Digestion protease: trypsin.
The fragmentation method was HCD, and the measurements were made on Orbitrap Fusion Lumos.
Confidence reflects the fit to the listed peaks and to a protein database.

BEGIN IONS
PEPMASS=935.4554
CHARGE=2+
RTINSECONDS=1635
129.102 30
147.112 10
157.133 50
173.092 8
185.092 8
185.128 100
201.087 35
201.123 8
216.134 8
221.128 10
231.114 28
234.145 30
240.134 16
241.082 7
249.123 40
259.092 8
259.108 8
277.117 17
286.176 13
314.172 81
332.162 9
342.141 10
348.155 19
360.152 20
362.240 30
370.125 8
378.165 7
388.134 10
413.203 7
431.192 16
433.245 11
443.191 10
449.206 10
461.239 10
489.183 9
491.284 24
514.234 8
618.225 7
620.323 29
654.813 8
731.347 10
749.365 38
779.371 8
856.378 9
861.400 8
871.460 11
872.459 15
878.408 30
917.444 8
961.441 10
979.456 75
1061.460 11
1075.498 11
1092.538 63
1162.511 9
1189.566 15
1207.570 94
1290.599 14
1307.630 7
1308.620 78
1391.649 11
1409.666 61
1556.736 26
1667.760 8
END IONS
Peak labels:
* 129.102 = y1-H2O
* 147.112 = y1
* 157.133 = a2
* 173.092 = internal-AE-CO
* 185.128 = b2
* 201.087 = internal-AE
* 216.134 = y2-H2O
* 221.128 = internal-FT-CO
* 231.114 = internal-FT-H2O
* 234.145 = y2
* 241.082 = internal-EE-H2O
* 249.123 = internal-FT
* 259.092 = internal-EE
* 259.108 = internal-EF-H2O
* 277.117 = internal-EF
* 286.176 = a3
* 314.172 = b3
* 348.155 = internal-AEF
* 362.240 = y3
* 370.125 = internal-EEE-H2O
* 378.165 = internal-EFT
* 388.134 = internal-EEE
* 433.245 = a4
* 449.206 = internal-AEFT
* 461.239 = b4
* 489.183 = internal-TEEE
* 491.284 = y4
* 620.323 = y5
* 654.813 = y11++
* 749.365 = y6
* 878.408 = y7
* 961.441 = y8-H2O
* 979.456 = y8
* 1092.538 = y9
* 1189.566 = y10-H2O
* 1207.570 = y10
* 1290.599 = y11-H2O
* 1308.620 = y11
* 1391.649 = y12-H2O
* 1409.666 = y12
* 1556.736 = y13
* 1667.760 = y14-H2O
Suggested sequence: IAEFTTN[+0.9840]LTEEEEKSK
ID confidence: high, 99%
Modifications: deamidation on N7
Precursor mass error: +3.8 ppm
Cleavages seen: 14 of 15
Observed mass: 1868.896 Da